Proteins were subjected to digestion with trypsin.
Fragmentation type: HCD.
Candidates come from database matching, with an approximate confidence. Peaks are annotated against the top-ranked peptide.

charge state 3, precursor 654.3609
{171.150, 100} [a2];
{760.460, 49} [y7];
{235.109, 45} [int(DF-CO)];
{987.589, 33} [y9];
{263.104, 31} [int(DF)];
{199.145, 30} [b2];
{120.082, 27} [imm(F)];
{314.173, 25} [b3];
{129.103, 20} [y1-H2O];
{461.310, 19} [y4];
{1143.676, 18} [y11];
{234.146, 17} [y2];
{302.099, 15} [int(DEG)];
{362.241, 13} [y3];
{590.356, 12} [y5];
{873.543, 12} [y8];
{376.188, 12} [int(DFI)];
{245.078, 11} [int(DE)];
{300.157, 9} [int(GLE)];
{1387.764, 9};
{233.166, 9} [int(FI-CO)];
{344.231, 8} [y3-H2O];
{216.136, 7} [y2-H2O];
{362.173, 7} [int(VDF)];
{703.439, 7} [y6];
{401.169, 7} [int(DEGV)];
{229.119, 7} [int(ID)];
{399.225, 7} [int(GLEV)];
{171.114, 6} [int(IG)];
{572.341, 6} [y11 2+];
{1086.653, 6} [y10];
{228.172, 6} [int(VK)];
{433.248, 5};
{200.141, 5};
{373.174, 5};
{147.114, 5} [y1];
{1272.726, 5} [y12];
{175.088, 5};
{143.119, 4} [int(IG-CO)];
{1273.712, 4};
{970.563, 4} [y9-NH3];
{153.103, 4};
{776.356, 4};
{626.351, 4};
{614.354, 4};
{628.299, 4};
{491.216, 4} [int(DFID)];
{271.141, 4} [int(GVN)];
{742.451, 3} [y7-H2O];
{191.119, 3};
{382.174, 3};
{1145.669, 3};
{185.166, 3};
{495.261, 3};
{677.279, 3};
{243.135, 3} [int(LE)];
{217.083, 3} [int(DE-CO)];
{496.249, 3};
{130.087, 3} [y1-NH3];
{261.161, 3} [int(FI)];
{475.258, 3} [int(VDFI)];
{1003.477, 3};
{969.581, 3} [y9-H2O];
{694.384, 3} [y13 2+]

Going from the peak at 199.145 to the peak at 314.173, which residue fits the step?
A difference of 115.028 is observed; it matches aspartate (D), residue mass 115.027.

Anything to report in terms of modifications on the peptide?
None.

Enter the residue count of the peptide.
Its length is 18 residues.

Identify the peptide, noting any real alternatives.
VVDFIDEGVNIGLEVKSK [0.99]

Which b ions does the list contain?
b2 and b3.

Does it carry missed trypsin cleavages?
Yes: after K16 (1 in all).

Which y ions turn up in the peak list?
y1, y2, y3, y4, y5, y6, y7, y8, y9, y10, y11, y12 and y13.